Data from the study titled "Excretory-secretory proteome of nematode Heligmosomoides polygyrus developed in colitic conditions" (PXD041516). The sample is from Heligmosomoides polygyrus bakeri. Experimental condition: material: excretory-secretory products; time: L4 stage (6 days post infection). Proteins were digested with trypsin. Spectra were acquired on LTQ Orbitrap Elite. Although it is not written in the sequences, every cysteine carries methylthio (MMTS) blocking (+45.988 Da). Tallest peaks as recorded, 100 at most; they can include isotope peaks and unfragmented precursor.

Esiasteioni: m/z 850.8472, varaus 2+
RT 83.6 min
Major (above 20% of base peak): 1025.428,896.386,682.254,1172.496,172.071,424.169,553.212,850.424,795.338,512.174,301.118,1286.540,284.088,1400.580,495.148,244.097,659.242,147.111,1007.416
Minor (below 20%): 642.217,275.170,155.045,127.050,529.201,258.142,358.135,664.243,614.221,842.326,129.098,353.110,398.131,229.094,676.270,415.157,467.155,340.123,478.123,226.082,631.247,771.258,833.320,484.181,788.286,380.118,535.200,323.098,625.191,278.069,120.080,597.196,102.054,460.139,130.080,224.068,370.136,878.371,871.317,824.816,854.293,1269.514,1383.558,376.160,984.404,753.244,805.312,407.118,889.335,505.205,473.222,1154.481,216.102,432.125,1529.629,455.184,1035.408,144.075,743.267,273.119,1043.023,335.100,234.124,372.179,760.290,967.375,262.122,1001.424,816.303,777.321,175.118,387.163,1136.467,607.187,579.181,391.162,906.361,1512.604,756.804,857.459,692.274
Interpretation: GNENNFETIEECQK
Match confidence: 99%
Modified residues: only the fixed ones
Formula: C68H105N19O28S2
Calculated mass: 1699.6818 Da
Explained intensity: 70%
Bonds covered: 12 of 13
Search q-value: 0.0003
Protein match: BPTI/Kunitz inhibitor domain-containing protein (HPBE_LOCUS22501, A0A3P8DGB2)
Protein's organism: Heligmosomoides polygyrus
Observed mass: 1699.680 Da
Residues whose order the peaks leave open: G1-N2
Ions assigned:
y8+	1025.43
y7+	896.39
y5+	682.25
y9+	1172.50
b2+	172.07
y3+	424.17
y4+	553.21
y6+	795.34
b5-NH3+	512.17
b3+	301.12
y10+	1286.54
b3-NH3+	284.09
y11+	1400.58
b6-NH3+	659.24
y1+	147.11
y8-H2O+	1007.42
y2+	275.17
b2-NH3+	155.05
b5+	529.20
y2-NH3+	258.14
internal NEN	358.14
y5-H2O+	664.24
b4-NH3+	398.13
internal NN	229.09
b6+	676.27
b4+	415.16
internal NEN-H2O	340.12
b7-NH3+	788.29
y4-H2O+	535.20
F immonium	120.08
E immonium	102.05
y7-H2O+	878.37
y10-NH3+	1269.51
y11-NH3+	1383.56
internal NNF	376.16
b7+	805.31
b8-NH3+	889.34
internal ENNF	505.21
internal ETIE	473.22
y9-H2O+	1154.48
y12+	1529.63
a2+	144.08
a3+	273.12
internal IEE	372.18
b9-H2O+	1001.42
y6-H2O+	777.32
a4+	387.16
internal NFE	391.16
b8+	906.36
y12-NH3+	1512.60
y12-NH3++	756.80